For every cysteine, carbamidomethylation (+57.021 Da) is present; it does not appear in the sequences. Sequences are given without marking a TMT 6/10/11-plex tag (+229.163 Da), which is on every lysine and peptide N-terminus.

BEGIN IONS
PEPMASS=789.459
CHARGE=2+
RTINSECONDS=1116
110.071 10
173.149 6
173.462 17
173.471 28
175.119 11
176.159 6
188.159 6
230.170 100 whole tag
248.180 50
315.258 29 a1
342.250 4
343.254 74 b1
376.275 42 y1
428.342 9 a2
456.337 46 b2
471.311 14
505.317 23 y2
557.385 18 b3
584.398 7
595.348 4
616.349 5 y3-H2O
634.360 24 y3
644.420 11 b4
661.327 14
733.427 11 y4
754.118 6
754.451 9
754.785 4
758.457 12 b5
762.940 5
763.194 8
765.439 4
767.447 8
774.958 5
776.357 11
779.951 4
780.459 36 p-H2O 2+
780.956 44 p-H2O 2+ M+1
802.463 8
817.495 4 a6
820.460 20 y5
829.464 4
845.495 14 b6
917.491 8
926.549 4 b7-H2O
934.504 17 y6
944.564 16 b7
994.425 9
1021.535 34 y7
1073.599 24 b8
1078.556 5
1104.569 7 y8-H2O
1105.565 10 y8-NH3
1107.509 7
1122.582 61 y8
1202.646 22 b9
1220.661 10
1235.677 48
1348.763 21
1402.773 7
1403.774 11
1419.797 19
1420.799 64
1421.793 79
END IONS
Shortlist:
#1 LITSNSVEEK 99%
Modified residues: only the fixed ones | Formula: C63[13C]8H122N14[15N]2O23 | Cleavages seen: 9 of 9 | Observed mass: 1576.903 Da | Stretches of unproven order: none

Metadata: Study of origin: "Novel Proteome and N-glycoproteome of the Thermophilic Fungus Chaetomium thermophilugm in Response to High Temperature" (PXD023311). The specimen is from Thermochaetoides thermophila. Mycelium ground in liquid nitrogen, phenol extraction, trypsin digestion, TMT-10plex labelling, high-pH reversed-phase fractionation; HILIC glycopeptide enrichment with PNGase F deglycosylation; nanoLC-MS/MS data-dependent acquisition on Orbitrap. Sample conditions: strain: CGMCC 3.17990; material: mycelium; medium: CCM medium; time: 3 days growth; temperature: 30, 50 and 55 °C mixed in one TMT set; fraction: 15. Proteins were digested with trypsin. Precursors were fragmented using HCD; instrument: Q Exactive Plus.